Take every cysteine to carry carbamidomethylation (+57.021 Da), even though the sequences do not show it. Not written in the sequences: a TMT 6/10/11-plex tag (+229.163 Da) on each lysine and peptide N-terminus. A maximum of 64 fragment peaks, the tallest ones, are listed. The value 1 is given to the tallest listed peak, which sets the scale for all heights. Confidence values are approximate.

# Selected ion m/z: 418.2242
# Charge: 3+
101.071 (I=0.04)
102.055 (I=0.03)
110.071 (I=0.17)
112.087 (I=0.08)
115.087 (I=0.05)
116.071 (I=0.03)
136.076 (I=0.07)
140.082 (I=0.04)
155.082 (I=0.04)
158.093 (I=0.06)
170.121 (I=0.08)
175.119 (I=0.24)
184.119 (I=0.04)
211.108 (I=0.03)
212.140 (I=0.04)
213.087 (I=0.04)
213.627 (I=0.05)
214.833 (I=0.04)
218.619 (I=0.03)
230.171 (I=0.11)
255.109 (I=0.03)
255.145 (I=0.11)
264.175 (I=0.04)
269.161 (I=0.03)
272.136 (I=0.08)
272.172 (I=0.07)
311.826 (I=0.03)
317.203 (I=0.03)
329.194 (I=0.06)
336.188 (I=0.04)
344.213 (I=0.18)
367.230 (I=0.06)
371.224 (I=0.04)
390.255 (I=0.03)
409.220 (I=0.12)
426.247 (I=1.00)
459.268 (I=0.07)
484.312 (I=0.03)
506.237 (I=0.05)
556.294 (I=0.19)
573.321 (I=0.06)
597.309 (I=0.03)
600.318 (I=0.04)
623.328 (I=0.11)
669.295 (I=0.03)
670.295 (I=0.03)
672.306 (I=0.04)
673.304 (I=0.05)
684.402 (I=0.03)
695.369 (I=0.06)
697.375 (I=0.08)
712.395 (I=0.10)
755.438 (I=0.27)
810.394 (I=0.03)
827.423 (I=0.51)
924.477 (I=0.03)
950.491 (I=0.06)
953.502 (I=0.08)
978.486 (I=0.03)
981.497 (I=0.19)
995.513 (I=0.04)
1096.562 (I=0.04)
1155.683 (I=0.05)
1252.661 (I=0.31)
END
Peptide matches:
#1 GGPDRDPGPR | 99%
Precursor error: -1.2 ppm
Explained intensity: 65%
Backbone bonds with an ion: 7 of 9
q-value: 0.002
Protein match: Period circadian protein homolog 1 (PER1, O15534)
Residues: 303-312
Protein's organism: Homo sapiens
Measured neutral mass: 1251.651 Da
Order not shown by the fragments: G1-G2, P3-D4
Annotation: 112.087 = immonium R-NH3, 155.082 = internal GP, 158.093 = y1-NH3, 175.119 = y1, 213.087 = internal PD, 213.627 = y4^2+, 230.171 = whole tag, 255.145 = y2-NH3, 272.136 = internal DR, 272.172 = y2, 329.194 = y3, 344.213 = b2, 409.220 = y4-NH3, 426.247 = y4, 556.294 = b4, 684.402 = a5, 695.369 = b5-NH3, 697.375 = y6, 712.395 = b5, 810.394 = b6-NH3, 827.423 = b6, 924.477 = b7, 953.502 = a8, 981.497 = b8, 1252.661 = precursor

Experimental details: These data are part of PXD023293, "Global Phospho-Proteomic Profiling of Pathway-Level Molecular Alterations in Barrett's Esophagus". Organism of origin: Homo sapiens. Sample details: material: esophageal biopsy; multiplexed: Barrett's esophagus, paired adjacent normal and non-Barrett's control biopsies. Enzyme: trypsin. The instrument used was Q Exactive HF-X. Fragment peaks have been charge-reduced to 1+ wherever their charge could be determined.